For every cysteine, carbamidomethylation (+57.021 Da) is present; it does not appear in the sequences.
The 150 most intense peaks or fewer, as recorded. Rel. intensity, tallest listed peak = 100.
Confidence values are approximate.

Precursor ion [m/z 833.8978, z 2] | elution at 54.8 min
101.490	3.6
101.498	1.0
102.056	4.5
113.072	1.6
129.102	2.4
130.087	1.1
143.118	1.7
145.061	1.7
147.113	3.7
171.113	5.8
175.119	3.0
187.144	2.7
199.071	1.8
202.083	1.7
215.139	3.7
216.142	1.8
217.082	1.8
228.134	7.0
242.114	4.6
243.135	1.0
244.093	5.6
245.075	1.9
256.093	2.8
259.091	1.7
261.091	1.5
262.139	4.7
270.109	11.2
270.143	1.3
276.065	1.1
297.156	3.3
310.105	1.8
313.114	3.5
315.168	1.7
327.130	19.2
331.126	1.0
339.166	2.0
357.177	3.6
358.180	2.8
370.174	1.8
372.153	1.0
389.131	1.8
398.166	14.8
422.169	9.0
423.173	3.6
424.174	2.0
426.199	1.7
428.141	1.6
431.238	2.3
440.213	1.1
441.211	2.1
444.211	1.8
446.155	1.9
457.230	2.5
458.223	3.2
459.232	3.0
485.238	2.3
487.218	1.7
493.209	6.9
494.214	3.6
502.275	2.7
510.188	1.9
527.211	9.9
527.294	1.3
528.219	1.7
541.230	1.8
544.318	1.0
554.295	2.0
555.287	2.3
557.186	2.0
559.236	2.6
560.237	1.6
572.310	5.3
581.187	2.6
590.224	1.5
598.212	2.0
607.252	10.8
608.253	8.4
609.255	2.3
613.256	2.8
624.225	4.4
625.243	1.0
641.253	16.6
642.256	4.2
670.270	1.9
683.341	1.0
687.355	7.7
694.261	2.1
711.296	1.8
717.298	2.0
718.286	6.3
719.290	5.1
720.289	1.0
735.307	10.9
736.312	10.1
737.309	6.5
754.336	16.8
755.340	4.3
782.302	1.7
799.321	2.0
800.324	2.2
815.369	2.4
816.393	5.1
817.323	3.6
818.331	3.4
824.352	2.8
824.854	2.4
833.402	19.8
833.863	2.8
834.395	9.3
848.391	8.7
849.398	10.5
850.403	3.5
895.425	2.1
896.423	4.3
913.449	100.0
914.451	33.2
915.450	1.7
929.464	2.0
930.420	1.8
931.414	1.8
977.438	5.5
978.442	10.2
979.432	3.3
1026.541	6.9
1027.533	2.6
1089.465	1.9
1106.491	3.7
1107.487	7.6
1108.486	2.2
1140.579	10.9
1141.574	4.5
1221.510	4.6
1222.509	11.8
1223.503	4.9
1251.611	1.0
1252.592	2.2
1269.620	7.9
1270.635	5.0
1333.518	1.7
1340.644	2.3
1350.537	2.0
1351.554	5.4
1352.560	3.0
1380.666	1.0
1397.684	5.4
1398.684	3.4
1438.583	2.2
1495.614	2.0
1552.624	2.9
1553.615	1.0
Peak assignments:
* 175.12 = y1
* 431.24 = y3
* 502.28 = y4
* 687.36 = y6
* 816.39 = y7
* 913.45 = y8
* 457.23 = y8^2
* 1026.54 = y9
* 1140.58 = y10
* 1269.62 = y11
* 1340.64 = y12
* 1397.68 = y13
* 270.11 = b2
* 327.13 = b3
* 398.17 = b4
* 527.21 = b5
* 641.25 = b6
* 754.34 = b7
* 896.42 = y8-17
* 1251.61 = y11-18
* 1252.59 = y11-17
* 1380.67 = y13-17
* 310.11 = b3-17
* 510.19 = b5-17
* 624.23 = b6-17
* 113.07 = a1
* 242.11 = a2
* 370.17 = a4
* 613.26 = a6
* 228.13 = int. NI
* 244.09 = int. EN
* 339.17 = int. ENI-18
* 357.18 = int. ENI
* 372.15 = int. GAEN
* 102.06 = imm(E)
* 528.22 = b5 13C
* 642.26 = b6 13C
* 755.34 = b7 13C
* 914.45 = y8 13C
* 915.45 = y8 13C2
* 1141.57 = y10 13C
* 1270.64 = y11 13C
* 1398.68 = y13 13C
Sequence: [Delta:H(2)C(2)]-NEGAENIPEGQAQQR
Match confidence: very likely, 90%
Mods: an acetaldehyde adduct on the N-terminus
Calculated monoisotopic mass: 1665.7707 Da
Intensity explained: 49%
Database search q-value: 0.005
Protein: Y-box-binding protein 1 (YBX1, Q06066)
Residues: 168-182
Organism: Gallus gallus
Stretches of unproven order: N1-E2, G10-Q11

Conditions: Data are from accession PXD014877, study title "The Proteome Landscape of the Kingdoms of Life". Experimental condition: organism: Gallus gallus; fraction: high-pH fraction 7. Cleaved with trypsin. The instrument in this experiment was Q Exactive; ions were fragmented by HCD.